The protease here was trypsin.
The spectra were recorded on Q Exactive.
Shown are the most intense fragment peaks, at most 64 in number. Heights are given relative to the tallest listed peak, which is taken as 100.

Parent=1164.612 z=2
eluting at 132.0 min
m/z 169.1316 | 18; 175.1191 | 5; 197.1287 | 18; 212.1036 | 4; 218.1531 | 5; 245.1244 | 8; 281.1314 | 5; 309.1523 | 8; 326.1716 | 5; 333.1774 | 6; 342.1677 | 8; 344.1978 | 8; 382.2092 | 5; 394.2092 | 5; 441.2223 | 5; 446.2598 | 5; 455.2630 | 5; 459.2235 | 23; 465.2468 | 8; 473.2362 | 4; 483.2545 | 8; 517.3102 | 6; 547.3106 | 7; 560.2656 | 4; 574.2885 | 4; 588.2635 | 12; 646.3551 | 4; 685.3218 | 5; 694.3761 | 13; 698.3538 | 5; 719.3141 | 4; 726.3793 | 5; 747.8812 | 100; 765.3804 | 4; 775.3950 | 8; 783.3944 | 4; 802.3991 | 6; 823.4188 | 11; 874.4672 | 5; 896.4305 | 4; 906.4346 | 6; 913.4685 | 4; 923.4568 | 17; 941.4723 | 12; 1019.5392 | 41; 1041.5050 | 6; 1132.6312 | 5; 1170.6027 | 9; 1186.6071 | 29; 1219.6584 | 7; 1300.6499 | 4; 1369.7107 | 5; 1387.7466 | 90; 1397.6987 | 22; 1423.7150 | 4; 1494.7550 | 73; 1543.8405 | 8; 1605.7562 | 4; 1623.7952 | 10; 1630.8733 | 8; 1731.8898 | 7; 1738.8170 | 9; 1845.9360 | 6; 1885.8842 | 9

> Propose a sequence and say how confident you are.
ASGPGLNTSGVPASLPVEFTIDAK
Probability: 0.99
Alternative assignments: nothing close

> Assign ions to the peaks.
218.1531 is y_2, 333.1774 is y_3, 446.2598 is y_4, 547.3106 is y_5, 694.3761 is y_6, 823.4188 is y_7, 1019.5392 is y_9, 1132.6312 is y_10, 1219.6584 is y_11, 1387.7466 is y_13, 1543.8405 is y_15, 1630.8733 is y_16, 1845.9360 is y_18, 483.2545 is b_6, 698.3538 is b_8, 941.4723 is b_11, 465.2468 is b_6-18, 923.4568 is b_11-18, 455.2630 is a_6, 913.4685 is a_11, 212.1036 is int(GPG), 326.1716 is int(PVE), 382.2092 is int(PGLN), 574.2885 is int(PVEFT)
Further peaks fit a co-eluting peptide: MLPVFDEPPNPTNVEETLQR (2+, m/z 1163.57): 175.1191 is y_1, 517.3102 is y_4, 646.3551 is y_5, 775.3950 is y_6, 874.4672 is y_7, 1186.6071 is y_10, 1300.6499 is y_11, 1397.6987 is y_12, 1494.7550 is y_13, 1623.7952 is y_14, 1738.8170 is y_15, 1885.8842 is y_16